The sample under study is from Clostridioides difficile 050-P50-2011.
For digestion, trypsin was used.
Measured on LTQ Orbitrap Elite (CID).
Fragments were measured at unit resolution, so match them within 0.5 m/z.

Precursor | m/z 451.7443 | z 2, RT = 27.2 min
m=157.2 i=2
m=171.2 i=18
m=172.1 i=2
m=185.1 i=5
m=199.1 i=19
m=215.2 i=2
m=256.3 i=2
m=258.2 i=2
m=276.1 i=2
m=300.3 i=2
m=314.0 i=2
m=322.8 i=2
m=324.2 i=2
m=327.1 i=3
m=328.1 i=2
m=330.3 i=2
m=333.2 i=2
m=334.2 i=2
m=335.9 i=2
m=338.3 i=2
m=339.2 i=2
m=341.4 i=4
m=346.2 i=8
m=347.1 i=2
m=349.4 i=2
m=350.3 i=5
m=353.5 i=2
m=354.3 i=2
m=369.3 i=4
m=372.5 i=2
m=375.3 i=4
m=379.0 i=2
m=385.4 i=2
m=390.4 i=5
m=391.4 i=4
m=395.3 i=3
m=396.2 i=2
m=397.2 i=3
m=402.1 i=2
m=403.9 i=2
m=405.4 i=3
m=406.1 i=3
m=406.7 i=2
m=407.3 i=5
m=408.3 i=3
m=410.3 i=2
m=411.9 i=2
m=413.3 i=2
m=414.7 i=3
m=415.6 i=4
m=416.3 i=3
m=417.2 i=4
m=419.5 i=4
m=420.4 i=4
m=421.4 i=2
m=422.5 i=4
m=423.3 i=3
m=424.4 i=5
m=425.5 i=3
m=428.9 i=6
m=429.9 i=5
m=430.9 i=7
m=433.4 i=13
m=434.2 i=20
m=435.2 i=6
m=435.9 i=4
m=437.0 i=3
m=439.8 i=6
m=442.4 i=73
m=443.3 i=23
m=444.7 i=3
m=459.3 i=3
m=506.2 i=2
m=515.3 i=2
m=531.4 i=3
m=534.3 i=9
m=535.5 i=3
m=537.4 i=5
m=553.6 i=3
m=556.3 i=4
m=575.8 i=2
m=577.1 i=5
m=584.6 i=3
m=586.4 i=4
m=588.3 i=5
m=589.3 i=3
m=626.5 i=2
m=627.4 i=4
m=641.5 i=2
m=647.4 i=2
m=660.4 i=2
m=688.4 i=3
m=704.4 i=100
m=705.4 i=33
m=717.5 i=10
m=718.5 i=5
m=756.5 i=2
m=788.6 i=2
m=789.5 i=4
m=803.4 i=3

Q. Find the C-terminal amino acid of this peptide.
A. Residue: lysine (K).

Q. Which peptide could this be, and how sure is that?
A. {"VVGIEEEK": "confident"}

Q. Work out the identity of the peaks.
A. 704.4 [y6]; 442.4 [precursor-H2O++]; 705.4 [y6 iso1]; 199.1 [b2]; 171.2 [a2]; 534.3 [y4]; 627.4 [b6]; 369.3 [b4]; 803.4 [y7]; 535.5 [y4 iso1]; 405.4 [y3]; 256.3 [b3]; 276.1 [y2]

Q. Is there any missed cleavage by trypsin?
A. No missed cleavages.

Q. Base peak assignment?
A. That peak, m/z 704.4, is y6: the last 6 residues (GIEEEK), charge 1+.